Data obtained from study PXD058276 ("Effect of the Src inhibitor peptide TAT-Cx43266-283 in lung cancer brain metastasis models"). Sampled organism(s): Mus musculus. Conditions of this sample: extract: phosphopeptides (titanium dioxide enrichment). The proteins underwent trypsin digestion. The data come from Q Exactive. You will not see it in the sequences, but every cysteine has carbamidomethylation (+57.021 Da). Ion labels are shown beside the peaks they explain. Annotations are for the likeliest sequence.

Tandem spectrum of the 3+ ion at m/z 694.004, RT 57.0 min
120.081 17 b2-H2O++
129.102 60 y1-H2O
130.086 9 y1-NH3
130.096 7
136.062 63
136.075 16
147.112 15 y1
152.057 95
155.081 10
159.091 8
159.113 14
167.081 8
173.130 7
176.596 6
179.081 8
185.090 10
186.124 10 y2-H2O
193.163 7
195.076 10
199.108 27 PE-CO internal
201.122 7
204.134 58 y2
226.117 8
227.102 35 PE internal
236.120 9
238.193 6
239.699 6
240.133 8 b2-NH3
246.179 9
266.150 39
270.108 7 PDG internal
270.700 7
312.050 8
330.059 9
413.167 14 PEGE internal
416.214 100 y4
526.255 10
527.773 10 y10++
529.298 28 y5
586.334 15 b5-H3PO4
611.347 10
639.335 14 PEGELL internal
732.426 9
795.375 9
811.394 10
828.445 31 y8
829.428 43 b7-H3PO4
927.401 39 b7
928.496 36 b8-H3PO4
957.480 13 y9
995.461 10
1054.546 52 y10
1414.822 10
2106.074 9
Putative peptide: KQFS[+79.9663]LENVPEGELLPDGK
Estimated probability: 0.99
Modifications: phosphorylation on S4
Elemental formula: C89H143N22O33P
Bonds covered: 8 of 17
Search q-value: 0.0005
Source protein: NEDD4-binding protein 1 (N4bp1, Q6A037)
Residues: 296-313
Species: Mus musculus
Stretches of unproven order: K1-N7, G11-L13, P15-D16